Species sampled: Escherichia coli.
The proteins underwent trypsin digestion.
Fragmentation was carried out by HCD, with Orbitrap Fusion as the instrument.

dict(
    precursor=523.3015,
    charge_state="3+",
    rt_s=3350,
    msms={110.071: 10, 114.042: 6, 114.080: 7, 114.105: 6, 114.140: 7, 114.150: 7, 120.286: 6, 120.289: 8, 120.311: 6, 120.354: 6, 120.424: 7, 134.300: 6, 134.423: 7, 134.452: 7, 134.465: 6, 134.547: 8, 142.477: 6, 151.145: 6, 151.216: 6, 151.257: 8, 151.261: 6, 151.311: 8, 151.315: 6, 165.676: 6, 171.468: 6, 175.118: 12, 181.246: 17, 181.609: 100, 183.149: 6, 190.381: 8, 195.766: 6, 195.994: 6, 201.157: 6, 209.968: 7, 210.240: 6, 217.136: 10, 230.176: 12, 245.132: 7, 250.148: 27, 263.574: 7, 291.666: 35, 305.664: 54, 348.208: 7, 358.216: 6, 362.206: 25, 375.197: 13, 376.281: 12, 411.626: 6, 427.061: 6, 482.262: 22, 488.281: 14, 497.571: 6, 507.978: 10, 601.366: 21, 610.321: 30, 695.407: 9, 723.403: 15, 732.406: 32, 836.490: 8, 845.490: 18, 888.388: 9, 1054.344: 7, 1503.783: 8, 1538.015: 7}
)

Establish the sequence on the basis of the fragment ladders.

With a charge of 3+, the precursor at m/z 523.3015 amounts to 1566.883 Da as a neutral molecule.

y series, C-terminal end first, starting from the mass of water plus a proton (19.018):
y1 175.118: +156.100 = R
y3 375.197: +200.079 = a gap, perhaps A + E
y4 488.281: +113.084 = L/I
y5 601.366: +113.085 = L/I
y6 732.406: +131.040 = M
y7 845.490: +113.084 = L/I
Interval from the last y ion to the full peptide (MH+): 722.40 = a gap, left open

The b ladder begins at 1.007 (a proton) and is read from the N-terminus:
b2 482.262: +481.255 = a gap, perhaps D + H, after taking off the terminal +229.16
b3 610.321: +128.059 = Q
b4 723.403: +113.082 = L/I
b5 836.490: +113.087 = L/I

From these steps alone: <481.255>QLLMLL<200.079>R. Each L may be isoleucine.

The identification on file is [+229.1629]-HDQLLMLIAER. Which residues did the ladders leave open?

[+229.1629]-HD accounts for the 481.255 gap (calc. 481.249).
AE accounts for the 200.079 gap (calc. 200.080).
Calculated mass 1566.875 Da; observed 1566.883 Da.

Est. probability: 0.99
Annotation: {"b3^2": 305.664, "y6": 732.406, "b3": 610.321, "b4^2": 362.206, "b2": 482.262, "y5": 601.366, "y7": 845.490, "b4": 723.403, "y4": 488.281, "y3": 375.197, "y1": 175.118, "immonium H": 110.071, "a4": 695.407, "b5": 836.490, "int. LLM": 358.216}